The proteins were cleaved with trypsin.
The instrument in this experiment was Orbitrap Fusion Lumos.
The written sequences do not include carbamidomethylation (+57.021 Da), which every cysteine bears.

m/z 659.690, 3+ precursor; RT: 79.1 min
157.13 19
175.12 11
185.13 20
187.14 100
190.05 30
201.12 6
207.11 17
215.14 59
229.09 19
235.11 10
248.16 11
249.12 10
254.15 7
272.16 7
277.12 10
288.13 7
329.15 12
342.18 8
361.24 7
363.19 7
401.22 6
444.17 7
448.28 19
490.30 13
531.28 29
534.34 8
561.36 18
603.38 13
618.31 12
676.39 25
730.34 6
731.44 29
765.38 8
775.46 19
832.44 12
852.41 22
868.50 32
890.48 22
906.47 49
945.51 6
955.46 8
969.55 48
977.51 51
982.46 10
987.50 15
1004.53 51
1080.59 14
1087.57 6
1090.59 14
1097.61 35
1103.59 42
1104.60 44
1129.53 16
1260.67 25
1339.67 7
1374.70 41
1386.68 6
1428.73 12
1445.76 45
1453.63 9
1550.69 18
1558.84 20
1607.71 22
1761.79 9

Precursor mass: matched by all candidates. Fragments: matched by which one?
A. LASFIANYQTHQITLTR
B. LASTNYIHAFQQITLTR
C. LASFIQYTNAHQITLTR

A
Compare the matched b and y ions: 12 for A, 7 for B and 10 for C.

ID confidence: confident
Peak identities:
m/z 157.13: a2
m/z 175.12: y1
m/z 185.13: b2
m/z 254.15: b3-H2O
m/z 272.16: b3
m/z 401.22: b4-H2O
m/z 490.30: y4
m/z 603.38: y5
m/z 731.44: y6
m/z 868.50: y7
m/z 969.55: y8
m/z 1080.59: y9-NH3
m/z 1097.61: y9
m/z 1260.67: y10
m/z 1428.73: y12-NH3
m/z 1445.76: y12
m/z 1558.84: y13